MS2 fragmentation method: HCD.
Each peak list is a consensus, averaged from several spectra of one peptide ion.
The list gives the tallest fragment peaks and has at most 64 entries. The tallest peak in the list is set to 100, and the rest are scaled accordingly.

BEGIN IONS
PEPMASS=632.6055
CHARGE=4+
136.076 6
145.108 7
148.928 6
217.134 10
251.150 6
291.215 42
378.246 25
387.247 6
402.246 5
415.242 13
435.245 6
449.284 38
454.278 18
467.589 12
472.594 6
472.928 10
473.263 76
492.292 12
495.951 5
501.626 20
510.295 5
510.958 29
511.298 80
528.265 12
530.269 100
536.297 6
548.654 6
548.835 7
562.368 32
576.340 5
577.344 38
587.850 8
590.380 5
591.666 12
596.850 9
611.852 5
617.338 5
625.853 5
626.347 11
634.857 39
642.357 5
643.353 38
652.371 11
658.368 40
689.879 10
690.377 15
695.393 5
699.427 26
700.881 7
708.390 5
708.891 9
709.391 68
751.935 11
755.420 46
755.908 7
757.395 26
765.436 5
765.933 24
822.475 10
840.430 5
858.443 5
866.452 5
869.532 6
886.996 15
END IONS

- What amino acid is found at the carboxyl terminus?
  It is lysine (K).

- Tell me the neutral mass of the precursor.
  Take the m/z, subtract 1.00728, multiply what remains by 4, and you get 2526.393 Da.

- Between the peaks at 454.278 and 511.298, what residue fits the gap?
  That is a gap of 57.020, so it matches glycine (G) (residue mass 57.021).

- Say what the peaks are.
  291.22 [y1] | 454.28 [y2] | 511.30 [y3] | 658.37 [y4] | 755.42 [y5] | 587.85 [b6 2+] | 652.37 [b7 2+] | 435.25 [b7 3+] | 709.39 [b8 2+] | 473.26 [b8 3+] | 765.93 [b9 2+] | 510.96 [b9 3+] | 822.48 [b10 2+] | 548.65 [b10 3+] | 887.00 [b11 2+] | 591.67 [b11 3+] | 866.45 [y6-H2O] | 700.88 [b8-NH3 2+] | 387.25 [int. K(itraq4)N] | 136.08 [immonium Y] | 145.11 [intact tag]

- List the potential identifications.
  1) (itraq4)-K(itraq4)NEQK(itraq4)NENILEPFGYK(itraq4) (near certain)

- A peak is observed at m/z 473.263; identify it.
  m/z 473.263: b8 3+, the first 8 residues (KNEQKNEN), charge 3+.

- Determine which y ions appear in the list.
  y1, y2, y3, y4 and y5.

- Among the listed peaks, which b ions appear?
  b6, b7, b8, b9, b10 and b11.